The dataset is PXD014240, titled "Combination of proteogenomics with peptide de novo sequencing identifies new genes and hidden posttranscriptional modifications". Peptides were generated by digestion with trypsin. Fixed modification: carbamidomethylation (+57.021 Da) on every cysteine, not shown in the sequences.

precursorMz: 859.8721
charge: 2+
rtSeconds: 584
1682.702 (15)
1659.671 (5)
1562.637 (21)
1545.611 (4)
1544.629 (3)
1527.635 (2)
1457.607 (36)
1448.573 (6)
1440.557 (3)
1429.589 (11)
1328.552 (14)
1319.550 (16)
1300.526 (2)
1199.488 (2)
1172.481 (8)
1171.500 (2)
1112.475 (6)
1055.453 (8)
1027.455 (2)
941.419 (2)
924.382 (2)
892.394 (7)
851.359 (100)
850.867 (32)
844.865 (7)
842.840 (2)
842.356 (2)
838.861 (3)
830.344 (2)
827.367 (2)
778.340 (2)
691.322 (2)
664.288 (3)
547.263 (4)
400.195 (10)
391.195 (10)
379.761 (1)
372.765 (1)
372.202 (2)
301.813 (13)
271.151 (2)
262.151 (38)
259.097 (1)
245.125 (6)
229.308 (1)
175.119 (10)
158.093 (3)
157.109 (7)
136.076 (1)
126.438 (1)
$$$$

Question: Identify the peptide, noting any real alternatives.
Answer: RNEFGSSNYGSEESR 0.99

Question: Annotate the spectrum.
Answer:
136.076	Y immonium
157.109	y1-H2O
158.093	y1-NH3
175.119	y1
245.125	y2-NH3
262.151	y2
271.151	b2
372.202	a3
391.195	y3
400.195	b3
547.263	b4
664.288	y6
691.322	b6
778.340	b7
850.867	precursor-H2O++
851.359	precursor-NH3++
892.394	b8
924.382	y8-NH3
1027.455	a9
1055.453	b9
1112.475	b10
1172.481	y11
1319.550	y12
1328.552	b12
1429.589	a13
1440.557	b13-NH3
1457.607	b13
1544.629	b14
1545.611	y14-NH3
1562.637	y14

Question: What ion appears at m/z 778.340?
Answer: The identity of the m/z 778.340 peak is b7: the first 7 residues (RNEFGSS), charge 1+.

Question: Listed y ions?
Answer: y1, y2, y3, y6, y11, y12 and y14.

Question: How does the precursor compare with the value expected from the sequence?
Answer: Compared with the calculated m/z (859.8719), the error amounts to +0.3 ppm.

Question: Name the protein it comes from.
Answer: Uncharacterized protein (SMACR_00823, A0A8S9A2A6), residues 31 to 45.